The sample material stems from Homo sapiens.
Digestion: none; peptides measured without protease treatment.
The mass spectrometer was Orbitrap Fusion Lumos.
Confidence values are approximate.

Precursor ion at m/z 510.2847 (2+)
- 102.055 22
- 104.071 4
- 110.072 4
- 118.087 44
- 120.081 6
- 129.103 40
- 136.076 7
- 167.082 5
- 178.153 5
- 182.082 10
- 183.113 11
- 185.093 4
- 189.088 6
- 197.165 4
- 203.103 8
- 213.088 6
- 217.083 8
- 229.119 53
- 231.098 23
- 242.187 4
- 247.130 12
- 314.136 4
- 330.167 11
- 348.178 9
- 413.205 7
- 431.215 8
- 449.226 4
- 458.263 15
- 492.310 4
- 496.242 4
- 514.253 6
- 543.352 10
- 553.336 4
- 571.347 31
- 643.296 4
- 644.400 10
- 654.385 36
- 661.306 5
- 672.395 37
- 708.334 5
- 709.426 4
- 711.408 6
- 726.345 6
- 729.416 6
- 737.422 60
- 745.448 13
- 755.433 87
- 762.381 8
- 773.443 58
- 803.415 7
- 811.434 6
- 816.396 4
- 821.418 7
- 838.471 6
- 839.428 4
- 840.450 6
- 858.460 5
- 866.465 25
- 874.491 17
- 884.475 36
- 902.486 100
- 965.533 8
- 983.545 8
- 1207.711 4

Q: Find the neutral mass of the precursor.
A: By the relation M = (m/z − 1.00728) × 2, M is 1018.555 Da.

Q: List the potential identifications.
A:
1) KISELTTEV (prob. 99%)

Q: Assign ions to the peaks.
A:
102.06	immonium E
118.09	y1
185.09	internal-TT-H2O
189.09	internal-SE-CO
203.10	internal-TT
213.09	internal-TE-H2O
217.08	internal-SE
229.12	y2-H2O
231.10	internal-TE
242.19	b2
247.13	y2
330.17	y3-H2O
348.18	y3
431.22	y4-H2O
449.23	y4
458.26	b4
543.35	a5
553.34	b5-H2O
571.35	b5
644.40	a6
654.39	b6-H2O
672.40	b6
745.45	a7
755.43	b7-H2O
773.44	b7
874.49	a8
884.48	b8-H2O
902.49	b8

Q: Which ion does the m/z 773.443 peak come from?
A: The signal at m/z 773.443 is annotated b7: the first 7 residues (KISELTT), charge 1+.